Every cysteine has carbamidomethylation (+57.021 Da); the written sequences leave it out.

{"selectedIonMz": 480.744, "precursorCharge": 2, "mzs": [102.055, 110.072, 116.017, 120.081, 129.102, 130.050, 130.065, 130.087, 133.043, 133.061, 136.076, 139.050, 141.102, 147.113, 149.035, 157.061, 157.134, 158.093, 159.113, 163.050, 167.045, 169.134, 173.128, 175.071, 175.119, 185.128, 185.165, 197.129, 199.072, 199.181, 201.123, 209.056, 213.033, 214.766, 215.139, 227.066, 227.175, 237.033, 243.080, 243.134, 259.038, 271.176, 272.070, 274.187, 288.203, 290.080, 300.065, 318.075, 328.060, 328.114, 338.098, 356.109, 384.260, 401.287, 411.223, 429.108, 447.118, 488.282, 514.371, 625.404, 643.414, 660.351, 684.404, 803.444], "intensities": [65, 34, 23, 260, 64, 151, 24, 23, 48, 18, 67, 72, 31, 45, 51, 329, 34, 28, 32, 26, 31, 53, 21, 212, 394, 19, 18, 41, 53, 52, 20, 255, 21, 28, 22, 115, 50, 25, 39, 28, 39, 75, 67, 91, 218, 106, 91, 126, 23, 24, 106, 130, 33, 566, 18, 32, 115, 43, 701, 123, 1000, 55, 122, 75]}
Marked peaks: 102.055 [immonium E], 130.050 [a1], 133.043 [immonium C(cam)], 158.093 [y1-NH3], 175.119 [y1], 199.181 [internal IL-CO], 215.139 [internal EI-CO], 227.175 [internal IL], 243.134 [internal EI], 271.176 [y2-NH3], 288.203 [y2], 290.080 [a2], 300.065 [b2-H2O], 318.075 [b2], 384.260 [y3-NH3], 401.287 [y3], 429.108 [b3-H2O], 447.118 [b3], 514.371 [y4], 625.404 [y5-H2O], 643.414 [y5], 803.444 [y6]
Matches:
1. [+42.0106]-DCEILIR 85%
Theoretical neutral mass: 959.4746 Da | Explained intensity: 59% | Cleavages seen: 6 of 6 | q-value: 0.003 | Neutral mass: 959.473 Da | Stretches of unproven order: none

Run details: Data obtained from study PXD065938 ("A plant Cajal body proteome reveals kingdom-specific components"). The sample analysed here came from Nicotiana benthamiana. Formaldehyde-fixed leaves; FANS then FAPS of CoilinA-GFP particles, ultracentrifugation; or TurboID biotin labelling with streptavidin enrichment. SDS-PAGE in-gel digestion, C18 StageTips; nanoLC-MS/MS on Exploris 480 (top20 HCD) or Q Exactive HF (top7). Experimental condition: material: leaf; extract: streptavidin-enriched biotinylated proteins; treatment: biotin labelling; method: Q Exactive HF, top7; pooled peak list. Cleaved with trypsin. Fragment peaks have been charge-reduced to 1+ wherever their charge could be determined.